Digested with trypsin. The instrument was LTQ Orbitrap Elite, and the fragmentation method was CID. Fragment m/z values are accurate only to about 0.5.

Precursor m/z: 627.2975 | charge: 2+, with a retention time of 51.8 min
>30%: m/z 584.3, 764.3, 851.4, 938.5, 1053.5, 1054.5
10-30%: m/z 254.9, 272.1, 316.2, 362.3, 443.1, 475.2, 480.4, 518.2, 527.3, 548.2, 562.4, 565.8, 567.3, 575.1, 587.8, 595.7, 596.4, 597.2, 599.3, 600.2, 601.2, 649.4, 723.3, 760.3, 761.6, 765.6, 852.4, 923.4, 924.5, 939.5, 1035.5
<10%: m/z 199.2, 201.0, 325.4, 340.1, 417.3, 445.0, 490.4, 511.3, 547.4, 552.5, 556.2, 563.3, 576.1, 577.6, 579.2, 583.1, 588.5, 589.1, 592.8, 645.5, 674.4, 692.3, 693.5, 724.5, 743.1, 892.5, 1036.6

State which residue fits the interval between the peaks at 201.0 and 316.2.
Peak-to-peak difference 115.2; matches aspartate (D), residue mass 115.0.

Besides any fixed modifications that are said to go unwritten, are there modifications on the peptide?
Negative.

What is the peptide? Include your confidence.
SLDSSDSSLSQK, 99%

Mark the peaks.
1053.5 y10; 764.3 y7; 938.5 y9; 851.4 y8; 1054.5 y10 iso1; 562.4 y5; 475.2 y4; 316.2 b3; 649.4 y6; 939.5 y9 iso1; 362.3 y3; 852.4 y8 iso1; 1035.5 y10-H2O; 527.3 y10^2+; 674.4 b7-H2O; 563.3 y5 iso1; 201.0 b2; 325.4 y6^2+; 692.3 b7; 1036.6 y10-H2O iso1; 892.5 b9

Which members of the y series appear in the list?
y3, y4, y5, y6, y7, y8, y9 and y10.

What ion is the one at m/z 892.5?
m/z 892.5 is b9: the first 9 residues (SLDSSDSSL), charge 1+.

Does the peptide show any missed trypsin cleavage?
No missed sites.